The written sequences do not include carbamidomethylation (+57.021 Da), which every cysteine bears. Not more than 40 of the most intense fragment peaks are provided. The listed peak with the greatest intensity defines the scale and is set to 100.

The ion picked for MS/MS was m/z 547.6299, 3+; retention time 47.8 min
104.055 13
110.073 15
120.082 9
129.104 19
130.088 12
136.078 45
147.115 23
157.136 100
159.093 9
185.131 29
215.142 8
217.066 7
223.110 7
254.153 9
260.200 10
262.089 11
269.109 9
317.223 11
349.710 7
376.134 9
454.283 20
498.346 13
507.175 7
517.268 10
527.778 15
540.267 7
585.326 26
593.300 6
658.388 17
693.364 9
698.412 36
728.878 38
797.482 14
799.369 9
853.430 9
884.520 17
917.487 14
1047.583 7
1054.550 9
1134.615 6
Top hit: AIASLMHMQPETALK
ID confidence: very strong, 99%
Not ruled out: nothing close
Mods: none | Molecular formula: C71H121N19O21S2 | Precursor error: +15.4 ppm | Share of listed intensity explained: 52% | Bonds covered: 8 of 14
Fragment ions:
Imm-M 104.055
Imm-H 110.073
y1-18 129.104
y1-17 130.088
y1 147.115
a2 157.136
b2 185.131
y2 260.200
int(MH) 269.109
y9^2 527.778
y10^2 593.300
y6 658.388
y12^2 693.364
y13^2 728.878
y8 917.487
y9 1054.550
Further peaks fit a co-eluting peptide: M[+15.9949]NNMSYSVLMHGLK, 3+, precursor 547.60. Ions: b2 262.089, y3 317.223, b3 376.134, y4 454.283, b4 507.175, y5 585.326, y6 698.412, y7 797.482, y8 884.520, y9 1047.583, y10 1134.615

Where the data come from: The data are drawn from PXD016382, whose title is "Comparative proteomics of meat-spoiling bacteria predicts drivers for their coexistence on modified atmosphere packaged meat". The sample: material: bacterial cells; medium: meat simulation medium; time: exponential growth phase. The protease used was trypsin. MS/MS on Q Exactive HF-X, fragmentation by HCD.